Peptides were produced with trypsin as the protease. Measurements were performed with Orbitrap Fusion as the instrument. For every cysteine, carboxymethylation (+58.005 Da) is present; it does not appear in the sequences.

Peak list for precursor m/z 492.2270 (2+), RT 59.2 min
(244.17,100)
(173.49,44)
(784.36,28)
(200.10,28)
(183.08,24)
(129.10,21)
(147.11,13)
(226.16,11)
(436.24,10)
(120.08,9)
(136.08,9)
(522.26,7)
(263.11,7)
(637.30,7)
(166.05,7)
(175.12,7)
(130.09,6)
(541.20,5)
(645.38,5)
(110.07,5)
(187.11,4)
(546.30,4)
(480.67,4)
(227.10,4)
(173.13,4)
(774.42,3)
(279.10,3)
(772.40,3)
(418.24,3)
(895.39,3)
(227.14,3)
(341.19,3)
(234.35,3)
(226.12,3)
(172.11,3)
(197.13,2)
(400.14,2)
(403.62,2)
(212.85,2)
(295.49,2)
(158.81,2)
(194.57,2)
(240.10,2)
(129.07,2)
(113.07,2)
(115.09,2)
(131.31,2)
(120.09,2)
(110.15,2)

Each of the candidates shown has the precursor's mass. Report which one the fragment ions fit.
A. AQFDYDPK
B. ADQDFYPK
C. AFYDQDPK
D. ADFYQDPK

Candidate A. Matched ions (b and y): 6 for A, 2 for B, 2 for C and 2 for D.

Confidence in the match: 99%
Explained peaks: immonium F (120.08), y_1-H2O (129.10), y_1-NH3 (130.09), immonium Y (136.08), y_1 (147.11), a_2 (172.11), b_2-NH3 (183.08), b_2 (200.10), y_2-H2O (226.16), y_2-NH3 (227.14), y_2 (244.17), int. FD (263.11), int. DY (279.10), y_3-H2O (341.19), y_4 (522.26), int. FDYD (541.20), y_5 (637.30), y_6 (784.36), y_7-NH3 (895.39)